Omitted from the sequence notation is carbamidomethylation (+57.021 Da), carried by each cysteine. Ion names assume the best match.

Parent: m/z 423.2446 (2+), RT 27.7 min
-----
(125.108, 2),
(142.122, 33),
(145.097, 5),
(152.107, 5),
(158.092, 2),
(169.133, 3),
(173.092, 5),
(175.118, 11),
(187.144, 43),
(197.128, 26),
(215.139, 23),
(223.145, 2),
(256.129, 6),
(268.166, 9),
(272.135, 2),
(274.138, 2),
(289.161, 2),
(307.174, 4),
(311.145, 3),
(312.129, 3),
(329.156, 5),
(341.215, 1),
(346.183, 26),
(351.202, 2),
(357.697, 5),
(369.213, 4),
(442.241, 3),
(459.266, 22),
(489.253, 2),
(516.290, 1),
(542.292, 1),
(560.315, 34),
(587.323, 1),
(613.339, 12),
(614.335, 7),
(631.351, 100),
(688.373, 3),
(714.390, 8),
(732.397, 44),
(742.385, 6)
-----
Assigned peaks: 175.118: y1 +R; 289.161: y2 +N; 346.183: y3 +G; 459.266: y4 +L; 560.315: y5 +T; 631.351: y6 +A; 732.397: y7 +T; 215.139: b2 +IT; 158.092: y1-NH3; 272.135: y2-NH3; 329.156: y3-NH3; 442.241: y4-NH3; 613.339: y6-H2O; 307.174: y6-H2O^2; 714.390: y7-H2O; 357.697: y7-H2O^2; 197.128: b2-H2O; 268.166: b3-H2O; 369.213: b4-H2O; 187.144: a2; 145.097: int. TA-CO; 173.092: int. TA; 256.129: int. TAT-H2O; 274.138: int. TAT
Best match: ITATLGNR [0.99]
Share of listed intensity explained: 84%
Source protein: Peroxisomal 2,4-dienoyl-CoA reductase [(3E)-enoyl-CoA-producing] (DECR2, Q9NUI1)
Protein positions: 163-170
Species: Homo sapiens

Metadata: The sample derives from Homo sapiens. Dissociation method: HCD.